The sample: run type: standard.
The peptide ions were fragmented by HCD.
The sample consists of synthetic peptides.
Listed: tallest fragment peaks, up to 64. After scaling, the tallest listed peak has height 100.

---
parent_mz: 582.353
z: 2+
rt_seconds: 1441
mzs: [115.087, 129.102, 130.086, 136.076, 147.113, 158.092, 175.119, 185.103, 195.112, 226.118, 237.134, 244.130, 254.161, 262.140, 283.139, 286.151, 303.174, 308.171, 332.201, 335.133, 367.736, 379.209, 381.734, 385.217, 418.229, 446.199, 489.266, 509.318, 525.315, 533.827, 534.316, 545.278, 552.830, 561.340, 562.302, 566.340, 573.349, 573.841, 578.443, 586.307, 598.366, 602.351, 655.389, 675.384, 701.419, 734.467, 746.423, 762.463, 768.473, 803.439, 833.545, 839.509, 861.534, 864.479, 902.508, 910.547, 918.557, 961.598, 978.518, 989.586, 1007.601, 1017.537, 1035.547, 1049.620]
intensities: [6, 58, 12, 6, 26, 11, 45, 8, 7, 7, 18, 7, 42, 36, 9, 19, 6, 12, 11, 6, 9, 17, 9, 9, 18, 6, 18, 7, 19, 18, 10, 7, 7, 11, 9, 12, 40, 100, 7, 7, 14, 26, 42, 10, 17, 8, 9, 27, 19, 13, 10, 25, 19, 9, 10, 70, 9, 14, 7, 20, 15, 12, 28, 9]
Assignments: 158.092 (y1-NH3), 175.119 (y1), 237.134 (b2-NH3), 254.161 (b2), 286.151 (y3-NH3), 303.174 (y3), 308.171 (b3-NH3), 332.201 (b7^2), 379.209 (b4-NH3), 381.734 (b8^2), 385.217 (y4-NH3), 509.318 (b5), 525.315 (y11-NH3^2), 533.827 (y11^2), 566.340 (b6), 573.349 (precursor-H2O^2), 573.841 (precursor-NH3^2), 598.366 (y6), 655.389 (y7), 734.467 (a8), 762.463 (b8), 768.473 (y8), 839.509 (y9), 861.534 (b9), 910.547 (y10), 918.557 (b10), 961.598 (a11), 989.586 (b11), 1049.620 (y11-NH3)
ID: PRAALGPVVGAR, 0.99
Chemical formula: C51H90N18O13
Monoisotopic mass: 1162.6935 Da
Backbone bonds with an ion: 11 of 11